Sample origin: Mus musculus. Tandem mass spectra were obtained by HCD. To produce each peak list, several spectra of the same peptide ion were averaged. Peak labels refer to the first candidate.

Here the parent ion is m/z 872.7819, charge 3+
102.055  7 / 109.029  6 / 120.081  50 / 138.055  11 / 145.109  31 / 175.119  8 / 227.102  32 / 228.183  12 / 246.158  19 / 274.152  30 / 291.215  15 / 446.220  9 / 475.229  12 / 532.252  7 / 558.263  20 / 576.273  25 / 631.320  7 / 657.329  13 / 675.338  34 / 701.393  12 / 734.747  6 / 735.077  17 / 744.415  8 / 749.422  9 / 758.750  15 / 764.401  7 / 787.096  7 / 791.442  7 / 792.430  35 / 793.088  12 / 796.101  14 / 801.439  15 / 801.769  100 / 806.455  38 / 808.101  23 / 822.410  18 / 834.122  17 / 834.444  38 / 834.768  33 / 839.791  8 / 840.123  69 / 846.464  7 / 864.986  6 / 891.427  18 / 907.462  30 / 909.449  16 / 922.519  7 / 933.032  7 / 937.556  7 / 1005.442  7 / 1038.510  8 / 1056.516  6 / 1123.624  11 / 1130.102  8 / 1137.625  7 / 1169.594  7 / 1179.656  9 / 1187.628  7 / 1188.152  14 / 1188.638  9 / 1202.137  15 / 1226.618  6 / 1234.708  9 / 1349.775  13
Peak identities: 102.055 [immonium E] | 120.081 [immonium F] | 145.109 [whole tag] | 227.102 [y2-H2O] | 246.158 [a1] | 274.152 [b1] | 475.229 [b3] | 558.263 [b4-H2O] | 576.273 [b4] | 657.329 [b5-H2O] | 675.338 [b5] | 806.455 [b12^2] | 822.410 [b6] | 840.123 [parent-H3PO4^3] | 846.464 [b13-NH3^2] | 891.427 [b7-H2O] | 907.462 [y9-H3PO4] | 909.449 [b7] | 922.519 [y16-H3PO4^2] | 933.032 [b14^2] | 1005.442 [y9] | 1038.510 [b8-H2O] | 1056.516 [b8] | 1137.625 [b19-H3PO4^2] | 1169.594 [b9] | 1179.656 [y10-H3PO4] | 1202.137 [b20-H3PO4^2] | 1226.618 [b10] | 1349.775 [y12-H3PO4]
Ranked matches: {"(+144.10)-ESNTVFSFLGLK(+144.10)PRPAS(+79.97)TAEP": 0.70, "(+144.10)-ESNTVFSFLGLK(+144.10)PRPAST(+79.97)AEP": 0.30}
From protein: SH3 domain-binding glutamic acid-rich-like protein 2 (Sh3bgrl2, Q8BG73)
Protein positions: 87-107
Protein's organism: Mus musculus